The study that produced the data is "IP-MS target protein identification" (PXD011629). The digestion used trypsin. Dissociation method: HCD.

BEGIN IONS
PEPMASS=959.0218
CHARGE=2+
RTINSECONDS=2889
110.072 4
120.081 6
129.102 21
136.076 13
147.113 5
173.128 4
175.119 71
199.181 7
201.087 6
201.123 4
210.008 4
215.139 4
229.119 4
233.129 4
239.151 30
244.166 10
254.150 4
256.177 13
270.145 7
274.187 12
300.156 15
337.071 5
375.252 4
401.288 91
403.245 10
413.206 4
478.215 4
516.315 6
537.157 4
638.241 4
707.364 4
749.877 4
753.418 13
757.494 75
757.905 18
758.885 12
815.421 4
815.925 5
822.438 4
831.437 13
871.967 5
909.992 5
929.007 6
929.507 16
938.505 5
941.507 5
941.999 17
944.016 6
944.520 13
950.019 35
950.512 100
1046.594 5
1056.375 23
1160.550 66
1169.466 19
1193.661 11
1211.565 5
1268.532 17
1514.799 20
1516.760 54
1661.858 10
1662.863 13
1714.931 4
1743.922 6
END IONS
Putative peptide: VRFPSHFSSDLKDLLR (confidence 0.99)
Modified residues: none
Formula: C87H137N25O24
Calculated monoisotopic mass: 1916.0268 Da
Matched intensity: 70%
Bonds covered: 9 of 15
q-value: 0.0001
Order not fixed by the main ion series: V1-R2, P4-H6, S8-D10, L11-K12
Peak assignments:
m/z 950.512: prec-NH3++
m/z 401.288: y3
m/z 757.494: y6
m/z 175.119: y1
m/z 1160.550: b10
m/z 1516.760: b13
m/z 950.019: prec-H2O++
m/z 239.151: b2-NH3
m/z 1514.799: y13
m/z 757.905: y13++
m/z 831.437: y14++
m/z 256.177: b2
m/z 1662.863: y14 isotope
m/z 758.885: b13++
m/z 1193.661: y10
m/z 403.245: b3
m/z 1661.858: y14
m/z 120.081: imm F
m/z 516.315: y4
m/z 815.925: b14++ isotope
m/z 1046.594: y9
m/z 871.967: b15++
m/z 201.123: internal DL-CO
m/z 375.252: a3
m/z 822.438: y14-H2O++
m/z 815.421: b14++
m/z 749.877: b13-H2O++
m/z 110.072: imm H
m/z 707.364: b6-NH3
m/z 229.119: internal DL